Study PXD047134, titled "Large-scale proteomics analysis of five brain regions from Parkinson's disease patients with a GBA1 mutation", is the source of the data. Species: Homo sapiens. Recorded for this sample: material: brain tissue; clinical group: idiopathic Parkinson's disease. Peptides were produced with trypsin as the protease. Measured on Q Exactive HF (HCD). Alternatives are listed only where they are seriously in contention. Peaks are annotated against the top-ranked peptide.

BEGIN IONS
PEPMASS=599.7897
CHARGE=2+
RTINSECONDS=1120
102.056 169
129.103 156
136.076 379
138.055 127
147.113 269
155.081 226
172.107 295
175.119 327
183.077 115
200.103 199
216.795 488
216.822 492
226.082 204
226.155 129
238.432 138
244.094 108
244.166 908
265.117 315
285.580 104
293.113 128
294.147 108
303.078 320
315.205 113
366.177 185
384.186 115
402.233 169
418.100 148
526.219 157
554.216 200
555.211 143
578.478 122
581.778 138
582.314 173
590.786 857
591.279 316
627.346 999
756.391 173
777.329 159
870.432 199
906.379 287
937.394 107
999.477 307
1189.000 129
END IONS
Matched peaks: 102.056 [immonium E] | 129.103 [y1-H2O] | 147.113 [y1] | 172.107 [a2] | 183.077 [b2-NH3] | 200.103 [b2] | 226.082 [EN-H2O internal] | 226.155 [y2-H2O] | 244.094 [EN internal] | 244.166 [y2] | 315.205 [y3] | 384.186 [PQSA internal] | 402.233 [y4] | 554.216 [b5-H2O] | 555.211 [b5-NH3] | 590.786 [precursor-H2O 2+] | 591.279 [precursor-NH3 2+] | 627.346 [y6] | 756.391 [y7] | 870.432 [y8] | 937.394 [b9-H2O] | 999.477 [y9]
Peptide candidates:
1) QAENEPQSAPK	99%
Elemental formula: C49H79N15O20
Monoisotopic mass: 1197.5626 Da
Explained intensity: 57%
Backbone bonds with an ion: 8 of 10
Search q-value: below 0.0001
Source protein: Secretogranin-2 (SCG2, P13521)
Protein positions: 120-130
Species: Homo sapiens
Measured neutral mass: 1197.565 Da
Residues the ladder does not order: Q1-A2, P6-Q7